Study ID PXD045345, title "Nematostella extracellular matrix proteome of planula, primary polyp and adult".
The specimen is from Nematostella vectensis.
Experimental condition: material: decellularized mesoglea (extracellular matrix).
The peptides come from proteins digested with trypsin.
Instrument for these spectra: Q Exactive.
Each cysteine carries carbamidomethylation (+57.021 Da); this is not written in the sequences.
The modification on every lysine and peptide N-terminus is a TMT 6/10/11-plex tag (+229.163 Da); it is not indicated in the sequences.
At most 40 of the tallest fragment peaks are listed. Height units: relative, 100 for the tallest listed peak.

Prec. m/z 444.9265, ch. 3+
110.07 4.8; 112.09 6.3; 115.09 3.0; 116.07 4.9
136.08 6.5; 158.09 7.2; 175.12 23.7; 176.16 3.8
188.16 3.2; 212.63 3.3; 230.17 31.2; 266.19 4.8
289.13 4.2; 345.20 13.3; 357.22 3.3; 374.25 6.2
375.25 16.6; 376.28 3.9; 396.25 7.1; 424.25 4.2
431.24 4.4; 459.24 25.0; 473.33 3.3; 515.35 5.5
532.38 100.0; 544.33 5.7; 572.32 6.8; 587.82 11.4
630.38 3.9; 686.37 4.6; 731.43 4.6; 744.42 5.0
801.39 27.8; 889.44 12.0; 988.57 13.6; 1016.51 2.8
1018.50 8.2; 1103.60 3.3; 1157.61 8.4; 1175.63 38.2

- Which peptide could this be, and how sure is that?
  DNINDKR - 99%

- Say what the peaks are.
  175.12 y1, 532.38 y2, 988.57 y6, 345.20 b1, 459.24 b2, 572.32 b3, 686.37 b4, 801.39 b5, 158.09 y1-NH3, 515.35 y2-NH3, 630.38 y3-NH3, 744.42 y4-NH3, 431.24 a2, 544.33 a3, 112.09 R-NH3 immonium, 230.17 cleaved tag

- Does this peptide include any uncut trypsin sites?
  1 missed, following K6.

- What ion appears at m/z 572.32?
  m/z 572.32 is b3: the first 3 residues (DNI), charge 1+.

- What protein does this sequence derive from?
  ADAM10 endopeptidase (NEMVEDRAFT_v1g175837, A7SZR7), residues 411 to 417 (other genes whose proteins hold it: 1).

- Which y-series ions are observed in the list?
  y1, y2 and y6.